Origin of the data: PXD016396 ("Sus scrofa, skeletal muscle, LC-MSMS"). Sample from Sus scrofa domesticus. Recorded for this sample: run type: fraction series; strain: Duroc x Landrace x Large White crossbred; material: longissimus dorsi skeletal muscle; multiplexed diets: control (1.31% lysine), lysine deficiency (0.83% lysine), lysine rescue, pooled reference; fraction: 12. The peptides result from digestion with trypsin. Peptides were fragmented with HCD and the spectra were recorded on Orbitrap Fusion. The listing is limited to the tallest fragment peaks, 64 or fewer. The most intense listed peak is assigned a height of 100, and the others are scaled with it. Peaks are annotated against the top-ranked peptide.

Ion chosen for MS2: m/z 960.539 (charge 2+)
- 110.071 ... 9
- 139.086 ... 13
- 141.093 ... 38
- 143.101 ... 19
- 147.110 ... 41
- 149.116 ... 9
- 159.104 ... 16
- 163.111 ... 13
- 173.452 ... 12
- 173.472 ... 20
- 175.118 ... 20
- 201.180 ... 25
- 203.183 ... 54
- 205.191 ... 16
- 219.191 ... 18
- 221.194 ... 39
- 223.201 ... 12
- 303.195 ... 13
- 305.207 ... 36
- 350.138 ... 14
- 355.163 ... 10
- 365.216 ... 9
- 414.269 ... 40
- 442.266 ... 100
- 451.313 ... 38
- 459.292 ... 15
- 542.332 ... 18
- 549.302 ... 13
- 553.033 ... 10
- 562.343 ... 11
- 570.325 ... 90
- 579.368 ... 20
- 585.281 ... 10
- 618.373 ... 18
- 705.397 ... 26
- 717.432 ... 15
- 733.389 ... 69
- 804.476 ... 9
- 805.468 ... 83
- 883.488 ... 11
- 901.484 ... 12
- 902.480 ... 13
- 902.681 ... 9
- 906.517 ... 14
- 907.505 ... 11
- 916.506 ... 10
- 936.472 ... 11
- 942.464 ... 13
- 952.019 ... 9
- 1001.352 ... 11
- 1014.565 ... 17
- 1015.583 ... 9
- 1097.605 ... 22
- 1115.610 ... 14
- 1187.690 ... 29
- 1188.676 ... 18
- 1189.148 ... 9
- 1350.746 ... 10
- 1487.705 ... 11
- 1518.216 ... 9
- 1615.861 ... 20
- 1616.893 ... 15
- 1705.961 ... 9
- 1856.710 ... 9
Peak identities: 442.27 (b1) | 570.33 (b2) | 805.47 (y4) | 733.39 (b3) | 414.27 (a1) | 451.31 (y1) | 1187.69 (y8) | 705.40 (a3) | 1097.61 (b7-H2O) | 579.37 (y2) | 542.33 (a2) | 1014.57 (b6) | 1115.61 (b7) | 906.52 (y5) | 549.30 (b7-H2O++) | 902.48 (b5 isotope) | 901.48 (b5) | 562.34 (y2-NH3) | 1350.75 (y9) | 110.07 (imm H) | 952.02 (parent-NH3++)
Proposed peptide: (+304.21)-HQYPALTPEQK(+304.21)
Certainty: 99%
Measured neutral mass: 1919.063 Da; Specificity: one end was not made by the enzyme